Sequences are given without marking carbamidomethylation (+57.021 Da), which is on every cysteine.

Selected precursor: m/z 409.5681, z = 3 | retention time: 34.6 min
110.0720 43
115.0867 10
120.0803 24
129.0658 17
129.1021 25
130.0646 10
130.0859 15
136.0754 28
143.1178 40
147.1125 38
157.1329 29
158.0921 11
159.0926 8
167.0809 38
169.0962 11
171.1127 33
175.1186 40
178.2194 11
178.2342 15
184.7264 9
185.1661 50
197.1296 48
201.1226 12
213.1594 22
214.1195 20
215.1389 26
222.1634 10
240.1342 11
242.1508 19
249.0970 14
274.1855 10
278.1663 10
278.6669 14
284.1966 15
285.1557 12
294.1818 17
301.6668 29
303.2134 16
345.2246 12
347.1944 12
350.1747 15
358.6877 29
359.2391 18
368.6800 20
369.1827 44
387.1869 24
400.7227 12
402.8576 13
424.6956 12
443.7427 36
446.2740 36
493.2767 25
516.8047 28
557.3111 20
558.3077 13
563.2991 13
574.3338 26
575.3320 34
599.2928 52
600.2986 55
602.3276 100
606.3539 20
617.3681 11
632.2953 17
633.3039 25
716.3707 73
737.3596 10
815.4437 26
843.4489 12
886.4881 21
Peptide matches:
1. GALVAVNPSDRK, 99%
Mods: none | Theoretical neutral mass: 1225.6779 Da | Precursor mass error: +3.7 ppm | Matched intensity: 31% | Bonds covered: 8 of 11 | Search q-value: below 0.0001 | Precursor neutral mass: 1225.682 Da | Stretches of unproven order: G1-A2, P8-D10
Matched peaks:
147.11	y1
303.21	y2
602.33	y5
301.67	y5++
716.37	y6
358.69	y6++
815.44	y7
886.49	y8
443.74	y8++
493.28	y9++
129.07	b2
242.15	b3
129.10	y1-H2O
130.09	y1-NH3
350.17	y6-NH3++
284.20	internal-ALV
285.16	internal-AVN

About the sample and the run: The protease here was trypsin. For these measurements the instrument was Orbitrap Fusion Lumos and fragmentation was done by HCD.